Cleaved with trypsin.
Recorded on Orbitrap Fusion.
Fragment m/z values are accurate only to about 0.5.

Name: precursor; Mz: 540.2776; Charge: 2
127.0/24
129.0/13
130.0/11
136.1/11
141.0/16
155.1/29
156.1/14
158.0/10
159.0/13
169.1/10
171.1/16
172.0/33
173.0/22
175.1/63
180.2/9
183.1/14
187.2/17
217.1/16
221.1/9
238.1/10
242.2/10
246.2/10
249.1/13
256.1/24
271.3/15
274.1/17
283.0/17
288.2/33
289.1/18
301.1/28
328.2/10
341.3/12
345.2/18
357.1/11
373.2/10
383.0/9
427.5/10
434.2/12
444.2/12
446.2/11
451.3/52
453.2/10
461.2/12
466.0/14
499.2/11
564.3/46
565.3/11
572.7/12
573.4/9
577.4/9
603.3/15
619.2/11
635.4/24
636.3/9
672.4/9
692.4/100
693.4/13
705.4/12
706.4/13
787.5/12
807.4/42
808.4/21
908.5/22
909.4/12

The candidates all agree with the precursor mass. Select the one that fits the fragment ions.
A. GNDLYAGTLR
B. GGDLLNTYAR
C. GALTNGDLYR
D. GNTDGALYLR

D
b and y ions that find a matching peak: 5 for A, 2 for B, 4 for C and 9 for D.

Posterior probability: 99%
Fragment matches: 175.1 y1+; 288.2 y2+; 451.3 y3+; 564.3 y4+; 635.4 y5+; 692.4 y6+; 807.4 y7+; 908.5 y8+; 172.0 b2+; 434.2 y3-NH3+; 155.1 b2-NH3+; 256.1 b3-NH3+; 499.2 b6-NH3+; 136.1 imm. Y; 565.3 y4+ 13C; 636.3 y5+ 13C; 693.4 y6+ 13C; 808.4 y7+ 13C; 909.4 y8+ 13C